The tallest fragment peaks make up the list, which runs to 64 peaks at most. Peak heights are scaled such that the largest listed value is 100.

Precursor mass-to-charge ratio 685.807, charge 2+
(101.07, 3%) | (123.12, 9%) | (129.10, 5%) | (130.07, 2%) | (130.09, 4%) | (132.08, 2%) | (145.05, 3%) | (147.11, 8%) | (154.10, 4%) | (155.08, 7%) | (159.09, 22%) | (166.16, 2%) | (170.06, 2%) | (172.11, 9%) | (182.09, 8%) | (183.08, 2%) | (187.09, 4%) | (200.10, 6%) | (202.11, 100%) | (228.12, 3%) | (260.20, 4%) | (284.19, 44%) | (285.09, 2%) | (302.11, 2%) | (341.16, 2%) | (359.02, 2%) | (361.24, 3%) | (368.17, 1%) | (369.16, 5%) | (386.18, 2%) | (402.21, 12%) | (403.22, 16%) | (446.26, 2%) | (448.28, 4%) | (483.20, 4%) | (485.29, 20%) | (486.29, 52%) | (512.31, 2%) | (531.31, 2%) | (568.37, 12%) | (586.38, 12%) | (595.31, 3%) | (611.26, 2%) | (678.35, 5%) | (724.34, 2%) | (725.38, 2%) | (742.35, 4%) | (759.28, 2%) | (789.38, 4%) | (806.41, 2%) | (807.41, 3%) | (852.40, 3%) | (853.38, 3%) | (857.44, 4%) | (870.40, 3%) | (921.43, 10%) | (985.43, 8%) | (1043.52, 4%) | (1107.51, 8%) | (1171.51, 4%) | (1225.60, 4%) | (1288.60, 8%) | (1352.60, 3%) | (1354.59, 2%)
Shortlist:
  QAWDQM[Oxidation]M[Oxidation]STLK (prob. 99%)
Modifications: oxidation on M6 and oxidation on M7
Monoisotopic mass: 1369.6006 Da
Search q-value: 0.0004
Protein match: Myb-binding protein 1A (Mybbp1a, Q7TPV4)
Organism: Mus musculus
Neutral mass: 1369.599 Da
Marked peaks: 159.09 immonium W, 921.43 y8-CH4SO, 172.11 a2, 147.11 y1, 985.43 y8, 182.09 b2-H2O, 1107.51 y9-CH4SO, 200.10 b2, 129.10 y1-H2O, 678.35 y6-CH4SO, 369.16 b3-NH3, 260.20 y2, 742.35 y6, 448.28 y4, 130.09 y1-NH3, 1171.51 y9, 483.20 b4-H2O, 852.40 y7-H2O, 853.38 y7-NH3, 595.31 y5, 361.24 y3, 870.40 y7, 101.07 a1, 386.18 b3, 724.34 y6-H2O, 183.08 b2-NH3, 531.31 y5-CH4SO, 759.28 b6-NH3, 806.41 y7-CH4SO, 611.26 b5-H2O, 368.17 b3-H2O

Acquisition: The study's record names Homo sapiens and Mus musculus. Pull-down study testing whether FILIP1 and other myotube proteins bind differently to two filamin C (FLNc) fragments. His-tagged FLNc domains 1-3 and domains 18-21 on Ni-NTA beads were used as bait in lysates of differentiated mouse C2 myotubes, with empty beads as control; one gel band per lane was analysed. Protease: trypsin. MS/MS acquired on Q Exactive. Multiply charged fragments may be listed at their singly charged m/z, since the data were charge-deconvoluted.